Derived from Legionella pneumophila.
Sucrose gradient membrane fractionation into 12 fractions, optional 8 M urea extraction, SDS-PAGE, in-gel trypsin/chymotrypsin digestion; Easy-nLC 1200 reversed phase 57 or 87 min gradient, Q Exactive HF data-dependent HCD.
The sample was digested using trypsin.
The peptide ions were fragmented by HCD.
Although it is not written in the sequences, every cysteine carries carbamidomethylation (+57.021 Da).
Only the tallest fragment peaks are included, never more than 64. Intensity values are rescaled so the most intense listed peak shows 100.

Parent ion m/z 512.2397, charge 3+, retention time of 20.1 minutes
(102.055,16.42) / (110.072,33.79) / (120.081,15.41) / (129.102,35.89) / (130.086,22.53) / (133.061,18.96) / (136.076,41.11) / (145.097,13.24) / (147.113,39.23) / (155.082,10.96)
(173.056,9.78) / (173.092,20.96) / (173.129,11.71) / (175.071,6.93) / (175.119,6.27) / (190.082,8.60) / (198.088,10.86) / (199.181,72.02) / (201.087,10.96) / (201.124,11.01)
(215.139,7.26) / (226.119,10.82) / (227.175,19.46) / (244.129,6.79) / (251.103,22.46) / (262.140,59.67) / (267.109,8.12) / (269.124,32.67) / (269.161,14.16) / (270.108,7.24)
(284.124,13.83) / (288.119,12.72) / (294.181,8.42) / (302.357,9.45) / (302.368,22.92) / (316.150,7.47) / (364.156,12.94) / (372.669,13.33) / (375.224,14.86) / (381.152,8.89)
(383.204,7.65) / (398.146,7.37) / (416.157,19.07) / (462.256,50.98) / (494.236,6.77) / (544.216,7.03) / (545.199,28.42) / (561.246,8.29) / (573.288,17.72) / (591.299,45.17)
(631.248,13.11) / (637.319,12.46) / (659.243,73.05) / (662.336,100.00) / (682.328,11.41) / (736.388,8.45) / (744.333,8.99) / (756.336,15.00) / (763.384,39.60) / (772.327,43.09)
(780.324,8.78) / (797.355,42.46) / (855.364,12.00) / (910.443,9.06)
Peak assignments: imm(E) (102.06), imm(H) (110.07), y1-H2O (129.10), y1-NH3 (130.09), imm(Y) (136.08), TA-CO internal (145.10), y1 (147.11), TA-H2O internal (155.08), TA internal (173.09), SI-CO internal (173.13), AE internal (201.09), SI internal (201.12), LT internal (215.14), y2-H2O (244.13), a2 (251.10), y2 (262.14), HE internal (267.11), AES-H2O internal (270.11), AES internal (288.12), SID internal (316.15), y3 (375.22), HEN internal (381.15), b3-H2O (398.15), b3 (416.16), y4 (462.26), HENL internal (494.24), YHEN internal (544.22), b4 (545.20), y5-H2O (573.29), y5 (591.30), a5 (631.25), b5 (659.24), y6 (662.34), a6 (744.33), y7 (763.38), b6 (772.33), b7-H2O (855.36)
Best candidate: DYHENLTAESIDK (confident)
PTMs: none
Elemental formula: C65H99N17O26
Theoretical neutral mass: 1533.6947 Da
Cleavages seen: 10 of 12
Observed mass: 1533.697 Da